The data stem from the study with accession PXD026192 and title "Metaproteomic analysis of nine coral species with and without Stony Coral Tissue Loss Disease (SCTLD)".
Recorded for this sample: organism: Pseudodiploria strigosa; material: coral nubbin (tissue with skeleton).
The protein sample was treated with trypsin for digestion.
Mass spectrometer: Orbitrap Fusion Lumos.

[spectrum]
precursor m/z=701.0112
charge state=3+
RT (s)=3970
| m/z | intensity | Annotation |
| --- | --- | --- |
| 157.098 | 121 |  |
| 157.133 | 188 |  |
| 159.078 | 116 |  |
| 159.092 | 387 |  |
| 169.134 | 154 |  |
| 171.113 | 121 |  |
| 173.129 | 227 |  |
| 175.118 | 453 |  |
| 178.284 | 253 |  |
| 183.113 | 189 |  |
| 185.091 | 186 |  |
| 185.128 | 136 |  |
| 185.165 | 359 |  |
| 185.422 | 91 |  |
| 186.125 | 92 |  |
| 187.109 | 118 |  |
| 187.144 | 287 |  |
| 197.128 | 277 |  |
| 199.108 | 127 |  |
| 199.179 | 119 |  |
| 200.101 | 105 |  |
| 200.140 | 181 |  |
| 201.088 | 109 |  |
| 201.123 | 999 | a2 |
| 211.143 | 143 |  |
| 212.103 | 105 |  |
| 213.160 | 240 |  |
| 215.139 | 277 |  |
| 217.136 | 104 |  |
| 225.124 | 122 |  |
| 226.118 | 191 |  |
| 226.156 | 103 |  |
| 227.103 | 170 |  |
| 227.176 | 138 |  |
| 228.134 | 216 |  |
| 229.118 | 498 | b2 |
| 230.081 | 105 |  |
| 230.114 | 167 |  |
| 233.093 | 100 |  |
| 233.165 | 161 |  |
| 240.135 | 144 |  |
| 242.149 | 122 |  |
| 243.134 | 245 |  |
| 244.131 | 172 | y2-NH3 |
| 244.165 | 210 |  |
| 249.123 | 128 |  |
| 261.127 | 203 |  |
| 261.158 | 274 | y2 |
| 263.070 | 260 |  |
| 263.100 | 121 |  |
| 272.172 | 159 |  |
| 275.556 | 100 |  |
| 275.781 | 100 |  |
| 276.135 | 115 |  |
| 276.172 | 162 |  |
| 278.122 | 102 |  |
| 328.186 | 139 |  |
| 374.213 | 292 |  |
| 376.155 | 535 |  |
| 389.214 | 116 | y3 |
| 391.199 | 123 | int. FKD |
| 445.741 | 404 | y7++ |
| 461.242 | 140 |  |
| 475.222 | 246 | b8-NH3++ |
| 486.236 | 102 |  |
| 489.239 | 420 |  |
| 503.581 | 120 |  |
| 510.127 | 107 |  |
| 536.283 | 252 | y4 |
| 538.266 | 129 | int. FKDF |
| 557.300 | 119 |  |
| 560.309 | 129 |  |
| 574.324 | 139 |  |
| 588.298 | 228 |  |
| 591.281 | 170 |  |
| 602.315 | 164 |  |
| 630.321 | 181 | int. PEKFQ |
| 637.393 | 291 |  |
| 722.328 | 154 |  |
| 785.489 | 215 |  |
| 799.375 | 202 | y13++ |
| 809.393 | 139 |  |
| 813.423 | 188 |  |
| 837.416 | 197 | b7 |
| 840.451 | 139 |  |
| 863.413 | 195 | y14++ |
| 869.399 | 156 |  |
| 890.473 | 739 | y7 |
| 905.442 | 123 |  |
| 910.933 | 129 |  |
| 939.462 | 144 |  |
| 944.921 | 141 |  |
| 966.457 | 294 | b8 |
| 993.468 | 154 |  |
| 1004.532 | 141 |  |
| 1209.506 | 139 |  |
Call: DIFKDFAEMNPEKFQNK
How sure: almost certain
PTMs: none; Calculated monoisotopic mass: 2099.9986 Da; Precursor error: +6.3 ppm; Precursor neutral mass: 2100.012 Da; Order not shown by the fragments: D1-I2, D5-A7, M9-N10, P11-K13, N16-K17